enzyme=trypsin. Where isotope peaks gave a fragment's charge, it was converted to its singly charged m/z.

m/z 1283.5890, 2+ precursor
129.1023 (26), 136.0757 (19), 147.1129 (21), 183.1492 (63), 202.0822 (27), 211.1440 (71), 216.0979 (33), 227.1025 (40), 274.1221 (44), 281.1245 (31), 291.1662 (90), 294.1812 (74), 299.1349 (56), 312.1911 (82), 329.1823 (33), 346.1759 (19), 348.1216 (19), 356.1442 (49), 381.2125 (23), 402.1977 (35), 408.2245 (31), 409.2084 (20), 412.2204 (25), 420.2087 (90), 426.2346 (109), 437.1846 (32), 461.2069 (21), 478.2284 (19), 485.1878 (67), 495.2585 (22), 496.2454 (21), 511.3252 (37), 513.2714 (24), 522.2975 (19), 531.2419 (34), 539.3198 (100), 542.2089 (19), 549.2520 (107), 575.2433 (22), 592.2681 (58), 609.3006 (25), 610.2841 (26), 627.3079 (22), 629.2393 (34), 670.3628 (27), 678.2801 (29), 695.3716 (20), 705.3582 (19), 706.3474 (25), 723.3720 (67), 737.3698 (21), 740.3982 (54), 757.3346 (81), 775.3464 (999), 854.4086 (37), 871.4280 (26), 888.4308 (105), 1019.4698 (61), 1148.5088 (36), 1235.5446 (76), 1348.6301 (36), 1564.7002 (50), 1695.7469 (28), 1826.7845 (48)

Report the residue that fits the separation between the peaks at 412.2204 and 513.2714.
The step is 101.0510; threonine (T) has residue mass 101.0477 and matches it.

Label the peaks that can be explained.
y1 +K = 147.11, y3 +GS = 291.17, y4 +E = 420.21, y5 +E = 549.25, y7 +PE = 775.35, y8 +I = 888.43, y9 +M = 1019.47, y10 +E = 1148.51, y11 +S = 1235.54, y12 +L = 1348.63, y14 +SE = 1564.70, y15 +M = 1695.75, y16 +M = 1826.78, b2 +NS = 202.08, b3 +P = 299.13, b4 +L = 412.22, b5 +T = 513.27, b6 +N = 627.31, b7 +I = 740.40, b8 +M = 871.43, y1-H2O = 129.10, y4-H2O = 402.20, y5-H2O = 531.24, y7-H2O = 757.33, b3-H2O = 281.12, b5-H2O = 495.26, b5-NH3 = 496.25, b6-H2O = 609.30, b6-NH3 = 610.28, b7-NH3 = 723.37, b8-NH3 = 854.41, PL-CO internal = 183.15, PL internal = 211.14, TN internal = 216.10, PE internal = 227.10, PLT-H2O internal = 294.18, PLT internal = 312.19, LTN internal = 329.18, MSE internal = 348.12, PEE internal = 356.14, PLTN internal = 426.23, MSEL internal = 461.21, PEEE internal = 485.19, PLTNI internal = 539.32, PEEEG internal = 542.21, PEEEGS internal = 629.24, PLTNIM internal = 670.36

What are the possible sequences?
NSPLTNIMMSELSEMIPEEEGSK
Match probability: 0.99

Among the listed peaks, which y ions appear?
y1, y3, y4, y5, y7, y8, y9, y10, y11, y12, y14, y15 and y16.